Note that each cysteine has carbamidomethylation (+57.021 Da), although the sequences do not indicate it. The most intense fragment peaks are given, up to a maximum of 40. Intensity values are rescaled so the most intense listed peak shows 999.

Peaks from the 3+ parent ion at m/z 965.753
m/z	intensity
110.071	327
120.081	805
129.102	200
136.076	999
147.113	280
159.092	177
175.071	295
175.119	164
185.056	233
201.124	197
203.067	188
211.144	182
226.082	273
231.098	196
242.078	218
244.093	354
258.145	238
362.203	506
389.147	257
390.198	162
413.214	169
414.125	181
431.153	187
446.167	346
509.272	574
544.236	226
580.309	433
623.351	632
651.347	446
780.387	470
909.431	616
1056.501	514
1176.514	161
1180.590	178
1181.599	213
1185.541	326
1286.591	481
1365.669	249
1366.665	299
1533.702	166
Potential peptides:
* DSGGNLDYFSHGEMVTEFEEAAFSQK, 0.99
Protein match: Peptidylprolyl isomerase (GQ588_01170, A0A857DDR3); Measured neutral mass: 2894.237 Da
Fragment assignments:
  110.071 imm H
  120.081 imm F
  129.102 y(1)-H2O
  136.076 imm Y
  147.113 y(1)
  175.071 a(2)
  185.056 b(2)-H2O
  201.124 int VT
  203.067 b(2)
  231.098 int TE
  242.078 b(3)-H2O
  258.145 y(2)-NH3
  362.203 y(3)
  414.125 b(5)-NH3
  431.153 b(5)
  509.272 y(4)
  544.236 b(6)
  580.309 y(5)
  651.347 y(6)
  780.387 y(7)
  909.431 y(8)
  1056.501 y(9)
  1176.514 y(20) 2+
  1185.541 y(10)
  1286.591 y(11)
Likely also present: ENYGYEVVAMAADLGQGEELEPLHEK, charge 3, m/z 964.45; its peaks: b(2) 244.093, y(3) 413.214, y(5) 623.351, y(10) 1180.590, y(12) 1365.669

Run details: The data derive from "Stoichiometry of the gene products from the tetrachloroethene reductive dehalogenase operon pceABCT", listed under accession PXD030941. The biological material was derived from Dehalobacter restrictus. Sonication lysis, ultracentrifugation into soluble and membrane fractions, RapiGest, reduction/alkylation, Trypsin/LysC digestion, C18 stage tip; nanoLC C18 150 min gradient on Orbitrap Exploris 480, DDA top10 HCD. Protease: trypsin. Fragment spectra were generated by HCD and measured on Orbitrap Exploris 480.